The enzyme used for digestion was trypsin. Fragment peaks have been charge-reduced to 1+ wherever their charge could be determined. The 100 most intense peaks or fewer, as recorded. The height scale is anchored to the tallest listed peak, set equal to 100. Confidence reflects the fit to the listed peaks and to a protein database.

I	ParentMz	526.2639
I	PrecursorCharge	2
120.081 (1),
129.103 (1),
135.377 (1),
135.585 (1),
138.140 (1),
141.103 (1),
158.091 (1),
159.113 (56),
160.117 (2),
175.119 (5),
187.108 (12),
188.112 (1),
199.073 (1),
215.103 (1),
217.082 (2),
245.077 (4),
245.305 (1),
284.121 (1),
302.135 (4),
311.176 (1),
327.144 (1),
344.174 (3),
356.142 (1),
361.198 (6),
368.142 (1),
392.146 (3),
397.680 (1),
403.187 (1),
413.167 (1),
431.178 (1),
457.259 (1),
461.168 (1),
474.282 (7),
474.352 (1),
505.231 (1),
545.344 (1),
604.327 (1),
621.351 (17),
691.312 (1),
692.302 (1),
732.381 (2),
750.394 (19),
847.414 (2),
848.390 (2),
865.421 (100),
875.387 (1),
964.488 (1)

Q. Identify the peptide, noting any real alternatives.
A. SVDEFLWR, probability 0.99

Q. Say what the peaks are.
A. 120.081 (Imm-F), 158.091 (y(1)-NH3), 159.113 (a(2)), 160.117 (a(2) isotope), 175.119 (y(1)), 187.108 (b(2)), 188.112 (b(2) isotope), 215.103 (int(VD)), 217.082 (int(DE-CO)), 245.077 (int(DE)), 284.121 (b(3)-H2O), 302.135 (b(3)), 311.176 (y(4)++), 344.174 (y(2)-NH3), 361.198 (y(2)), 392.146 (int(DEF)), 413.167 (b(4)-H2O), 431.178 (b(4)), 457.259 (y(3)-NH3), 474.282 (y(3)), 505.231 (int(DEFL)), 604.327 (y(4)-NH3), 621.351 (y(4)), 732.381 (y(5)-H2O), 750.394 (y(5)), 847.414 (y(6)-H2O), 848.390 (y(6)-NH3), 865.421 (y(6)), 964.488 (y(7))

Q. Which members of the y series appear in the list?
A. y1, y2, y3, y4, y5, y6 and y7.

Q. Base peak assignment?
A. m/z 865.421 is identified as y(6), representing the last 6 residues (DEFLWR), charge 1+.